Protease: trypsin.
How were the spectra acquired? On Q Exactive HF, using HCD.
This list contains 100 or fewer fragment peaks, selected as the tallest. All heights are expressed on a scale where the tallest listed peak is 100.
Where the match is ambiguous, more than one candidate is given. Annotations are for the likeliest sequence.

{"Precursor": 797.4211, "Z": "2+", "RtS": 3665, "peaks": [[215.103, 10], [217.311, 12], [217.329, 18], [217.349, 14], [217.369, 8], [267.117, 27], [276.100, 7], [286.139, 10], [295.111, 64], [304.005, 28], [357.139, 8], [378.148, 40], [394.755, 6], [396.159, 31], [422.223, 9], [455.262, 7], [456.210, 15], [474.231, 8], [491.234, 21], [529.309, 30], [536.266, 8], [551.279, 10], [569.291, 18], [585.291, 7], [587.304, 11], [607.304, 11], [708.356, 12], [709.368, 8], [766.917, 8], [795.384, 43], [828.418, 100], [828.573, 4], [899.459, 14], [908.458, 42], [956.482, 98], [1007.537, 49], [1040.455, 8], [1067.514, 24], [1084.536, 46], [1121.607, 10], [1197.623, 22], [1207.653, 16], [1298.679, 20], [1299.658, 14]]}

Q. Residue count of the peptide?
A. Residues: 16.

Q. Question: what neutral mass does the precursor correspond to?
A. The m/z less the proton mass (1.00728), all multiplied by 2, is 1592.828 Da.

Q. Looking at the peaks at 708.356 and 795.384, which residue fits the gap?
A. Subtraction gives 87.028, which matches the residue mass of serine (S) (87.032).

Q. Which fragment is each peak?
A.
mz,ion
422.223,y4
536.266,y5
607.304,y6
708.356,y7
795.384,y8
1007.537,y10
1207.653,y12
215.103,b2
286.139,b3
587.304,b6
456.210,b5-18
569.291,b6-18

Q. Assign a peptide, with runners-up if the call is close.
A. VDATSIVLSTANTSSK
Confidence: very strong, 99%
Other contenders: nothing close
Probably mixed in: M[+15.9949]FTIQGAPSDSGPLR/2 at m/z 796.89, with b2 295.111, b3 396.159, y5 529.309, y8 828.418, y9 899.459, y10 956.482, y11 1084.536, y12 1197.623